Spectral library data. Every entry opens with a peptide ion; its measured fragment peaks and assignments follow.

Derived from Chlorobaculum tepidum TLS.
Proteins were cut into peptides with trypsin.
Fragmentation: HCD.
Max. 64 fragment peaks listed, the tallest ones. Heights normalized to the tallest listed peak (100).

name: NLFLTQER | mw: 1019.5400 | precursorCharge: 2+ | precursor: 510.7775
999.92:2 916.49:17 906.50:3[y(7)]
875.48:2 874.47:2 793.42:100[y(6)]
790.40:2 776.40:3[y(6)-NH3] 775.41:2[y(6)-H2O]
689.35:4 668.32:2 661.33:2
659.38:7 654.42:2 646.35:47[y(5)]
643.30:3 628.34:3[y(5)-H2O] 618.31:5
602.36:2 555.35:3 533.27:33[y(4)]
516.24:2[y(4)-NH3] 507.25:7 505.23:6
489.28:11 458.75:2 432.22:5[y(3)]
423.21:2 415.19:3[y(3)-NH3] 398.17:2
390.21:8 375.20:15[b(3)] 373.18:2
372.19:2 365.18:2 358.18:2[b(3)-NH3]
358.15:2 357.19:2[b(3)-H2O] 324.15:2
316.16:2 314.67:2[y(5)-H2O^2+] 313.15:2
304.16:3[y(2)] 287.13:2[y(2)-NH3] 271.14:2
269.12:2 262.14:3 261.16:4[internal LF]
233.16:9[internal LF-CO] 230.11:2[internal TQ] 228.13:18[b(2)]
216.10:3 215.14:3[internal LT] 211.11:2[b(2)-NH3]
200.15:2 200.14:77[a(2)] 199.18:6
197.13:2[internal LT-H2O] 195.09:3 187.11:2
187.07:3 185.16:2 183.15:2
183.11:16
//
Assignment confidence: very strong, 99%